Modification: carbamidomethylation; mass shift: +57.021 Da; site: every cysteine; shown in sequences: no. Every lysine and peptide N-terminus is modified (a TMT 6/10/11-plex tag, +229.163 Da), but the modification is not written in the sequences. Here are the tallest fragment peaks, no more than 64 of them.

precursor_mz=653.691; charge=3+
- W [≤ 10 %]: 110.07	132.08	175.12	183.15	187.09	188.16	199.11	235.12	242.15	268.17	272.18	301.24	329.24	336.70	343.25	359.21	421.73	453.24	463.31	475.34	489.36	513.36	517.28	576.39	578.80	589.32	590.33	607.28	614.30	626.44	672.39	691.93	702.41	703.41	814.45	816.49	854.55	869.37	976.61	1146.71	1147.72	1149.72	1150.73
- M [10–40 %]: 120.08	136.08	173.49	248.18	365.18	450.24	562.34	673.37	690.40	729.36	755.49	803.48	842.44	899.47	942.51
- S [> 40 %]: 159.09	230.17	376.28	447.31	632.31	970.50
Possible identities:
- ESADPLGAWLQDAK [99%]
Formula: C82[13C]8H141N19[15N]2O27
Calculated monoisotopic mass: 1958.0515 Da
Explained intensity: 66%
Bond coverage: 12 of 13
Ion assignments:
| m/z | ion |
|---|---|
| 632.31 | b(4) |
| 159.09 | Imm-W |
| 230.17 | intact tag |
| 376.28 | y(1) |
| 447.31 | y(2) |
| 970.50 | b(8) |
| 562.34 | y(3) |
| 690.40 | y(4) |
| 899.47 | b(7) |
| 729.36 | b(5) |
| 803.48 | y(5) |
| 673.37 | y(4)-NH3 |
| 842.44 | b(6) |
| 942.51 | a(8) |
| 517.28 | b(3) |
| 336.70 | y(4)-H2O++ |
| 359.21 | b(1) |
| 268.17 | internal PLG |
| 672.39 | y(4)-H2O |
| 814.45 | a(6) |
| 242.15 | internal LQ |
| 614.30 | b(4)-H2O |

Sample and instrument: The origin of the sample is Sus scrofa domesticus. Protease: trypsin. Run on Orbitrap Fusion, fragmented with HCD.